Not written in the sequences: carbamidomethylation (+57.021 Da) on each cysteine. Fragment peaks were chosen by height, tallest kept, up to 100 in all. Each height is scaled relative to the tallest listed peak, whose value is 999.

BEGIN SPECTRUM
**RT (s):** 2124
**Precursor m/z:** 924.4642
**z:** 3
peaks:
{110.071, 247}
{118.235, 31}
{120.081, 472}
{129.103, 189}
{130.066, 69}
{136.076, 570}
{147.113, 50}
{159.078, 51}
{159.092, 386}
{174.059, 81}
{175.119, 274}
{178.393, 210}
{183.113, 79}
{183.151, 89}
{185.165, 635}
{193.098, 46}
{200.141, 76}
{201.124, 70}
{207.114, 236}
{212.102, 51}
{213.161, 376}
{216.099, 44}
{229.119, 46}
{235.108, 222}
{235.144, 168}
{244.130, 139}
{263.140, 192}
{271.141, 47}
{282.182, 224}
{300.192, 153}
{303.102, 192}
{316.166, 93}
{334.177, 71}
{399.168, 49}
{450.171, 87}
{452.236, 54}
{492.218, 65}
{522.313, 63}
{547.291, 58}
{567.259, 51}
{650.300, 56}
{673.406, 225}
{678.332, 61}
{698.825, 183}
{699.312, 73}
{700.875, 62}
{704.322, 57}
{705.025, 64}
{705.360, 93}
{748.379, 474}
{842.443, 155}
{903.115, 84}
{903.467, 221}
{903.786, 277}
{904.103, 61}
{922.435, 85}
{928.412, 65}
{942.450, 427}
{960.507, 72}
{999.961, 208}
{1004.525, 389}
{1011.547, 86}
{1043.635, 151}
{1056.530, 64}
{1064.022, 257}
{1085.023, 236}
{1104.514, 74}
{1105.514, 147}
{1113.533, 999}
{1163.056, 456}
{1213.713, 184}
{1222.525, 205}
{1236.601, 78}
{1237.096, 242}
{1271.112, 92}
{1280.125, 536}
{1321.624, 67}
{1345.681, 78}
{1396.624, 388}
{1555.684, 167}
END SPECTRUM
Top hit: IVSFVGGIDLCDGRYDTPFHSLFR - 90% / IVSFVGGLDLCDGRYDTPFHSLFR - 10%
These differ only by I and L, which have the same mass.
Formula: C126H187N33O36S
Theoretical neutral mass: 2770.3537 Da
Observed mass: 2770.371 Da
Peaks accounted for for the leading candidate: imm. H (110.071), imm. F (120.081), imm. Y (136.076), y1 (175.119), internal SL-H2O (183.113), a2 (185.165), internal SL (201.124), internal SF-CO (207.114), b2 (213.161), internal ID (229.119), internal SF (235.108), b3-H2O (282.182), b3 (300.192), internal VSF-H2O (316.166), internal VSF (334.177), internal DGRY (492.218), y4 (522.313), y12 2+ (748.379), y7 (903.467), y15 2+ (942.450), y16 2+ (999.961), y8 (1004.525), y18 2+ (1085.023), y19-H2O 2+ (1104.514), y19 2+ (1113.533), y20 2+ (1163.056), y21 2+ (1236.601), y22-H2O 2+ (1271.112), y22 2+ (1280.125)

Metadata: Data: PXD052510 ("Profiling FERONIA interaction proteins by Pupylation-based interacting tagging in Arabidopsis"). The sample was taken from Arabidopsis thaliana. Anti-FLAG immunoprecipitation of pupylated proteins, SDS-PAGE, in-gel trypsin digestion, C18 tip cleanup; Easy-nLC 1200 C18 42-min gradient, Orbitrap Fusion Lumos DDA, label-free quantification in Proteome Discoverer 2.2. Recorded for this sample: strain: Col-0; extract: anti-FLAG immunoprecipitation of pupylated proteins. Protease used: trypsin. Peptides were fragmented with HCD and the spectra were recorded on Orbitrap Fusion Lumos.